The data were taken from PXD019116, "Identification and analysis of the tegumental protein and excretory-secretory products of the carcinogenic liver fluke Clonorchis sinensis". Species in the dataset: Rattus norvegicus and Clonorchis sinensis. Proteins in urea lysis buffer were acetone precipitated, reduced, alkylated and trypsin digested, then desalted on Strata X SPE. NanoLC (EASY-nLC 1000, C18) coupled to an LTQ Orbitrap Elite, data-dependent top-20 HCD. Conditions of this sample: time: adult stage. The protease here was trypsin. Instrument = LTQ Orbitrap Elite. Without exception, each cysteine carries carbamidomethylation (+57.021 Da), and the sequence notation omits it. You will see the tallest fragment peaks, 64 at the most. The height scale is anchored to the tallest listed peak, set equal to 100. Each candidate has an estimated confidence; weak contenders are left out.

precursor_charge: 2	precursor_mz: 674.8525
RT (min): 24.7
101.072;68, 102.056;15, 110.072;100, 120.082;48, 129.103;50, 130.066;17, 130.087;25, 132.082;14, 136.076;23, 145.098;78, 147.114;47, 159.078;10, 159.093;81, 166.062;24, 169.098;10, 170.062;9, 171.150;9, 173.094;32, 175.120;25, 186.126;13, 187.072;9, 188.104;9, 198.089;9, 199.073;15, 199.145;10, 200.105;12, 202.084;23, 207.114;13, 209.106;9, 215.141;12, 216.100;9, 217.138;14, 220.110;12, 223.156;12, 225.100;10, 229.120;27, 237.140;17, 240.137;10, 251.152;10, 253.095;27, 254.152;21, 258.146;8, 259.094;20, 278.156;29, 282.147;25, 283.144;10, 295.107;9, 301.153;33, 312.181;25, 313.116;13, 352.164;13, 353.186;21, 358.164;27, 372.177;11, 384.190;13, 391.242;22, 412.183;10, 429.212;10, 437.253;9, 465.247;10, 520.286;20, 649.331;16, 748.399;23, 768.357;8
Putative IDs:
* TAQSNVVEELMK | 99%
Modifications: none | Chemical formula: C56H97N15O21S | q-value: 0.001 | Protein match: Tegument antigen (CSKR_100328, A0A8T1MJ17) | Residues: 5-16 | Taxon: Clonorchis sinensis | Specificity: one end was not made by the enzyme | Order not fixed by the main ion series: T1-A2, S4-V6
Annotation: y1 +K = 147.114 | y2 +M = 278.156 | y3 +L = 391.242 | y4 +E = 520.286 | y5 +E = 649.331 | y6 +V = 748.399 | b2 +TA = 173.094 | b3 +Q = 301.153 | y1-H2O = 129.103 | y1-NH3 = 130.087 | b3-H2O = 283.144 | a2 = 145.098 | int VEE = 358.164 | int EEL = 372.177 | int QSNV = 429.212 | Q immonium = 101.072 | E immonium = 102.056